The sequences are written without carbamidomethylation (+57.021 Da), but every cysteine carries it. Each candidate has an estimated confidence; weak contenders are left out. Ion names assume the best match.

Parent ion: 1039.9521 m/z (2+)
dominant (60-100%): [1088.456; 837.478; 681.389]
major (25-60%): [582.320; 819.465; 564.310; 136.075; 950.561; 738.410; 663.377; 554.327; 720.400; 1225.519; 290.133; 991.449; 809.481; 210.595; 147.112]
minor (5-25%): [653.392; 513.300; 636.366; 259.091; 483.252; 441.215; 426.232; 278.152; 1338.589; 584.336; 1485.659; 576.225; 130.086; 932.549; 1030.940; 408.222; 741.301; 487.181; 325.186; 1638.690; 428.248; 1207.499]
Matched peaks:
mz,ion
130.086,y1-NH3
136.075,imm Y
147.112,y1
259.091,b2
278.152,y2
441.215,y3
576.225,b5-H2O
741.301,b6
991.449,b8
1030.940,p-H2O++
1088.456,y8
1207.499,y9-H2O
1225.519,y9
1338.589,y10
1485.659,y11
1638.690,b13
Candidate: EEYTAFLHPEEYEYMK (secure)
Formula: C96H131N19O31S
Calculated monoisotopic mass: 2077.8979 Da
Share of listed intensity explained: 33%
Bonds covered: 8 of 15
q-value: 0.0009
Stretches of unproven order: Y3-A5, P9-E13

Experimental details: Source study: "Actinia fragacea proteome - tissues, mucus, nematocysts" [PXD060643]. The sample under study is from Actinia fragacea. The digestion used trypsin. Spectra from Q Exactive HF, fragmentation method HCD.